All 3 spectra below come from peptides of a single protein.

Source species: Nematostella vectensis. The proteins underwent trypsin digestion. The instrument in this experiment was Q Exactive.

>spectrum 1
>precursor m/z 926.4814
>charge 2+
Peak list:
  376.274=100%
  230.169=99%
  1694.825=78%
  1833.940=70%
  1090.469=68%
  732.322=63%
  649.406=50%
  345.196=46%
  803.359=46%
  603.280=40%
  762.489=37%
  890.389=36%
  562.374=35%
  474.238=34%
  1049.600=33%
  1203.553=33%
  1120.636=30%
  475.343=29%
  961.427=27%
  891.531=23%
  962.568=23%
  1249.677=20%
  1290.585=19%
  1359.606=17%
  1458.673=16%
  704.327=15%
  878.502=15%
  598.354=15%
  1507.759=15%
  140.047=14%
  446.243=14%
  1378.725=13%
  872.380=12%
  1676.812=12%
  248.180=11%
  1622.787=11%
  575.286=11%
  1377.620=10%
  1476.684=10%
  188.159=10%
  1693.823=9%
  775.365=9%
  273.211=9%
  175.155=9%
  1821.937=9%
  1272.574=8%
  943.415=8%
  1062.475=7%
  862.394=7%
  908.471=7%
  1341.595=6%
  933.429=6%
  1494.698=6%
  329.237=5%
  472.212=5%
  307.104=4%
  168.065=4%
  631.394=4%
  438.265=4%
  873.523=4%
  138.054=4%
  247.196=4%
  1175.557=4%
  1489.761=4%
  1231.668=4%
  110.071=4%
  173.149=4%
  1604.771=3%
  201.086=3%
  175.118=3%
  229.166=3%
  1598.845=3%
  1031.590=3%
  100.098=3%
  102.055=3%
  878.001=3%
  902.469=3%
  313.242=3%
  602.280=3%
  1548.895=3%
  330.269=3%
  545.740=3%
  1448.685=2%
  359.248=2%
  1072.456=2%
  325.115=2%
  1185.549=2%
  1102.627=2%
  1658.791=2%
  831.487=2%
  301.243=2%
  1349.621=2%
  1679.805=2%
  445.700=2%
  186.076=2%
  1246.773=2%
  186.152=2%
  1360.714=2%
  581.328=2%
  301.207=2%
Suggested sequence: (+229.16)-DEEEASAELSSVK(+229.16)
Chance of being right: 99%
Assignments: y(1)+ at 376.27, cleaved tag at 230.17, b(8)+ at 1090.47, b(4)+ at 732.32, y(4)+ at 649.41, b(1)+ at 345.20, b(5)+ at 803.36, b(3)+ at 603.28, y(5)+ at 762.49, b(6)+ at 890.39, y(3)+ at 562.37, b(2)+ at 474.24, y(8)+ at 1049.60, b(9)+ at 1203.55, y(9)+ at 1120.64, y(2)+ at 475.34, b(7)+ at 961.43, y(6)+ at 891.53, y(7)+ at 962.57, y(10)+ at 1249.68, b(10)+ at 1290.59, b(11)-H2O+ at 1359.61, b(12)-H2O+ at 1458.67, a(4)+ at 704.33, y(12)+ at 1507.76, a(2)+ at 446.24, y(11)+ at 1378.73, b(6)-H2O+ at 872.38, a(3)+ at 575.29, b(11)+ at 1377.62, b(12)+ at 1476.68, a(5)+ at 775.37, b(10)-H2O+ at 1272.57, b(7)-H2O+ at 943.42, a(8)+ at 1062.48, a(6)+ at 862.39, a(7)+ at 933.43, y(4)-H2O+ at 631.39, y(6)-H2O+ at 873.52, a(9)+ at 1175.56, y(12)-H2O+ at 1489.76, y(10)-H2O+ at 1231.67, internal-EA at 201.09, y(8)-H2O+ at 1031.59, immonium E at 102.06, a(12)+ at 1448.69, y(1)-NH3+ at 359.25, b(8)-H2O+ at 1072.46, b(9)-H2O+ at 1185.55, y(9)-H2O+ at 1102.63, a(11)+ at 1349.62, y(11)-H2O+ at 1360.71

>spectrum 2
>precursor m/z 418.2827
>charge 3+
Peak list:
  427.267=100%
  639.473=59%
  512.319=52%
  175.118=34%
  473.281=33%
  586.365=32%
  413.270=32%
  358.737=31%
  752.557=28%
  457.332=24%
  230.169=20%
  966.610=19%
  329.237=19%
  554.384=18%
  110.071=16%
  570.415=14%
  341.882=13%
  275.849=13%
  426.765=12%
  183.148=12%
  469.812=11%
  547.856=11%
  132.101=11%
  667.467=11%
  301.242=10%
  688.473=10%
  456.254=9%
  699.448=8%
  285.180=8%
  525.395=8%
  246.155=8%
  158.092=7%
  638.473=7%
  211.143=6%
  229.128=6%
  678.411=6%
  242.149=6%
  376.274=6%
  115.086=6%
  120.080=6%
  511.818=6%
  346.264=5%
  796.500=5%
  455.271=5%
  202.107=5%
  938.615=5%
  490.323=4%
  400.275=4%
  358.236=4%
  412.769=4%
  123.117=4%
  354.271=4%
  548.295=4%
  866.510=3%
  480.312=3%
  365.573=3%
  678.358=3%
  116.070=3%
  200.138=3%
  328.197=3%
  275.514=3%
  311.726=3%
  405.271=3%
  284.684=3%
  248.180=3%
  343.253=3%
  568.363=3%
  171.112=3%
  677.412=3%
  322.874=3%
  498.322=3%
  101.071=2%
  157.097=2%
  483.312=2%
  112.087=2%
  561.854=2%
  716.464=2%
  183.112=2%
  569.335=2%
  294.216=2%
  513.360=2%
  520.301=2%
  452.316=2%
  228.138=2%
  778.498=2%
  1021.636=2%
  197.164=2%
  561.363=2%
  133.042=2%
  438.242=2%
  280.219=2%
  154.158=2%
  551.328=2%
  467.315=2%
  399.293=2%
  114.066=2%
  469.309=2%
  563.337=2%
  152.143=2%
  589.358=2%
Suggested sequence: VK(+229.16)PLLQVAR
Chance of being right: 99%
Assignments: a(4)+ at 639.47, y(1)+ at 175.12, y(4)+ at 473.28, y(5)+ at 586.37, b(2)+ at 457.33, cleaved tag at 230.17, b(3)+ at 554.38, b(4)+ at 667.47, y(4)-NH3+ at 456.25, y(6)+ at 699.45, y(2)+ at 246.16, y(1)-NH3+ at 158.09, y(2)-NH3+ at 229.13, y(7)+ at 796.50, y(4)-H2O+ at 455.27, y(3)-NH3+ at 328.20, immonium Q at 101.07, immonium R-NH3 at 112.09, y(5)-NH3+ at 569.34

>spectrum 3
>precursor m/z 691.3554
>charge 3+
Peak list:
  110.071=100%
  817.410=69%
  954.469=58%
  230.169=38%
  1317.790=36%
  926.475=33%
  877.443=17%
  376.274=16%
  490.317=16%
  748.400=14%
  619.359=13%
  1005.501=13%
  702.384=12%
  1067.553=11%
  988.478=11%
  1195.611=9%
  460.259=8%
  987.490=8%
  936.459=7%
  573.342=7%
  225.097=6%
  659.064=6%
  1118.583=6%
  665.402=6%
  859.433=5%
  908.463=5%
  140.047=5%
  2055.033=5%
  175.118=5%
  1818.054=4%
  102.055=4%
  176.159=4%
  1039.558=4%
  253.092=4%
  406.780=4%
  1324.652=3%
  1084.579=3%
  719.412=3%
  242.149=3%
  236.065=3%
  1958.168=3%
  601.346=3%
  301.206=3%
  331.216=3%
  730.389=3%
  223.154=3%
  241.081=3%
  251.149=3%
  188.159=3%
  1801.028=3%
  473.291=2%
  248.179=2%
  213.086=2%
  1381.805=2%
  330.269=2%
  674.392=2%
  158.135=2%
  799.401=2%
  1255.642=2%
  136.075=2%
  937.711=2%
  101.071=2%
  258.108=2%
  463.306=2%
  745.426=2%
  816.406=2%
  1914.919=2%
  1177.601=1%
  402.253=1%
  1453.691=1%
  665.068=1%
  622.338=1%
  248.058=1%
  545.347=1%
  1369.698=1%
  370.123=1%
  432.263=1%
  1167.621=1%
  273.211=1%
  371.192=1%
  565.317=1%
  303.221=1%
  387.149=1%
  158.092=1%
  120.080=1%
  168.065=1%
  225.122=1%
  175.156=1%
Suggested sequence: (+229.16)-TELEDHLQEEQ(+0.98)NK(+229.16)
Chance of being right: 99%
Assignments: immonium H at 110.07, b(5)+ at 817.41, b(6)+ at 954.47, cleaved tag at 230.17, a(6)+ at 926.48, y(5)+ at 877.44, y(1)+ at 376.27, y(2)+ at 490.32, y(4)+ at 748.40, y(3)+ at 619.36, y(6)+ at 1005.50, b(4)+ at 702.38, b(7)+ at 1067.55, y(6)-NH3+ at 988.48, b(8)+ at 1195.61, b(2)+ at 460.26, y(6)-H2O+ at 987.49, b(6)-H2O+ at 936.46, b(3)+ at 573.34, internal-DH-CO at 225.10, y(7)+ at 1118.58, y(5)-H2O+ at 859.43, immonium E at 102.06, a(7)+ at 1039.56, internal-DH at 253.09, b(9)+ at 1324.65, internal-LQ at 242.15, y(3)-H2O+ at 601.35, b(1)+ at 331.22, y(4)-H2O+ at 730.39, internal-HL-CO at 223.15, internal-HL at 251.15, y(2)-NH3+ at 473.29, a(4)+ at 674.39, b(5)-H2O+ at 799.40, y(8)+ at 1255.64, immonium Q at 101.07, internal-QE at 258.11, b(8)-H2O+ at 1177.60, b(10)+ at 1453.69, a(3)+ at 545.35, a(2)+ at 432.26, a(8)+ at 1167.62, internal-LQE at 371.19, a(1)+ at 303.22, internal-QEE at 387.15

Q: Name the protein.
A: Myosin motor domain-containing protein (NEMVEDRAFT_v1g60683, A7RUF8).

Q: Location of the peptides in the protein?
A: VKPLLQVAR (118-126), DEEEASAELSSVK (210-222), TELEDHLQEEQNK (286-298).

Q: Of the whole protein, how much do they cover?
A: The sequence coverage is 35 of 513 residues, equal to 7%.